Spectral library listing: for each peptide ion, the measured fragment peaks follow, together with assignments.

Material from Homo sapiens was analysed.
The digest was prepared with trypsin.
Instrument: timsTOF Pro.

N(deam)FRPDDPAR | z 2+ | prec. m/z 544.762
235.109	56	a2
262.153	30	?
263.116	31	?
287.153	89	?
313.150	41	?
326.181	60	y3-NH3
328.118	39	?
336.719	35	?
343.211	820	y3
376.211	30	?
377.166	46	?
379.633	33	?
387.273	74	?
402.176	42	b3-NH3
405.201	32	y7-NH3^2
453.733	40	?
458.236	216	y4
461.189	42	?
478.737	69	y8-NH3^2
484.252	31	?
487.248	664	y8^2
498.281	30	?
501.756	110	?
502.264	35	?
504.650	30	?
516.259	143	b4
522.253	65	?
524.269	32	?
535.756	63	prec-H2O^2
536.250	107	prec-NH3^2
537.269	38	?
559.301	90	?
560.254	80	?
569.259	38	?
603.348	173	?
616.324	37	?
619.295	49	?
631.284	663	b5
662.310	58	?
670.317	426	y6
671.310	151	?
674.314	66	?
699.321	35	?
717.369	29	?
729.292	83	b6-NH3
731.404	180	?
732.418	57	?
746.311	999	b6
748.310	78	?
788.374	55	?
799.375	39	?
834.367	31	?
846.423	60	?
849.417	44	?
862.422	41	?
865.421	36	?
866.432	40	?
877.429	45	?
886.407	47	a8
888.476	55	?
889.482	65	?
905.446	185	?
914.410	37	b8
958.451	46	?
Probability: 99%

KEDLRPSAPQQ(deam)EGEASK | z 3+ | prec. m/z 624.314
234.145	60	y2
305.181	33	y3
356.147	55	b3-NH3
373.177	91	b3
407.051	31	?
439.203	52	y8^2
455.283	33	?
487.725	259	y9^2
491.246	81	y5
497.773	70	b9^2
506.279	34	?
515.477	30	?
574.786	33	?
583.270	37	?
601.889	31	?
606.955	51	?
612.313	103	?
612.345	42	?
612.638	72	?
617.806	39	b11-NH3^2
618.308	209	prec-H2O^3
618.636	999	prec-NH3^3
620.284	148	y6
626.325	38	b11^2
626.817	31	?
642.364	72	b5
646.790	31	?
682.335	30	b12-NH3^2
690.850	74	b12^2
693.843	55	?
696.294	31	?
710.846	32	b13-NH3^2
719.360	54	b13^2
734.372	30	?
749.332	176	y7
749.877	95	y14^2
750.323	77	?
769.382	52	?
770.390	95	?
774.871	41	b14-H2O^2
775.865	46	?
783.871	54	b14^2
784.376	63	b14^2 13C
798.876	44	y15-NH3^2
806.402	32	?
807.392	317	y15^2
818.906	49	?
819.389	61	b15^2
828.340	36	?
852.438	33	?
853.888	31	b16-H2O^2
860.361	55	y8-NH3
862.906	58	b16^2
862.926	45	?
863.408	174	y16-NH3^2
870.476	37	?
871.916	519	y16^2
872.950	33	?
874.432	30	?
877.400	57	y8
881.454	86	?
897.475	107	b8
974.446	73	y9
976.435	35	?
Probability: 98%